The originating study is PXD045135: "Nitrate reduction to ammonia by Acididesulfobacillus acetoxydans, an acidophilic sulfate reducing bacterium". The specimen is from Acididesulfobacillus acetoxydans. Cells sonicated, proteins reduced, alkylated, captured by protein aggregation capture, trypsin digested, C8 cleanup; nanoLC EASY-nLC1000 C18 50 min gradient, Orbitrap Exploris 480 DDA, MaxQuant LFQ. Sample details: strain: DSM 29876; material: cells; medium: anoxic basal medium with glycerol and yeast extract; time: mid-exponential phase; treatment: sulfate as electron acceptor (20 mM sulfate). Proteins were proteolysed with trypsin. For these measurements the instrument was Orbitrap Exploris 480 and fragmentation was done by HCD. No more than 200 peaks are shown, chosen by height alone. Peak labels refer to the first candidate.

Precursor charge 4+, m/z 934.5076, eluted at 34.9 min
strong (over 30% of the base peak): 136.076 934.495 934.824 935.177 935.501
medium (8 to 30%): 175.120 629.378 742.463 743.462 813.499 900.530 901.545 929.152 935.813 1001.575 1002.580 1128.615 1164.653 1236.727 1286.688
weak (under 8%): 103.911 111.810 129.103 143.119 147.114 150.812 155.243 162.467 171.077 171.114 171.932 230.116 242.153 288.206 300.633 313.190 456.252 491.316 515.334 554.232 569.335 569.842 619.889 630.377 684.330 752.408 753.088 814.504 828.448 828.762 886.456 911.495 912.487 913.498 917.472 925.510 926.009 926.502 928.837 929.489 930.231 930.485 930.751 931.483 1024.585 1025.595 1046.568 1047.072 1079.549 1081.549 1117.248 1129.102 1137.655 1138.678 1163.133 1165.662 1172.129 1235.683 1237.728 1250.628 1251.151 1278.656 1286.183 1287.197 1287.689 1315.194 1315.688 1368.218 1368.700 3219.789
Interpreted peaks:
175.120 y1
288.206 y2
515.334 y4
629.378 y5
742.463 y6
813.499 y7
900.530 y8
1001.575 y9
1164.653 y10
1235.683 y11
171.114 b2
242.153 b3
313.190 b4
684.330 b8
911.495 b10
456.252 b10^2
1024.585 b11
1137.655 b12
569.335 b12^2
1236.727 b13
925.510 b18^2
1046.568 b20^2
752.408 b21^3
1286.183 b25^2
1163.133 b22-NH3^2
143.119 a2
930.231 prec-NH3^4
230.116 internal TGA
136.076 imm Y
569.842 b12^2 13C
630.377 y5 13C
743.462 y6 13C
814.504 y7 13C
926.009 b18^2 13C
930.485 prec-NH3^4 13C
1002.580 y9 13C
1025.595 b11 13C
1047.072 b20^2 13C
1165.662 y10 13C
1237.728 b13 13C
1286.688 b25^2 13C
1287.197 b25^2 13C2
1287.689 b25^2 13C3
Peptide matches:
1. AVAAQGADKVILVENEQLKNYSTGAYTSALNQVIR: 99%
Chemical formula: C163H268N46O54; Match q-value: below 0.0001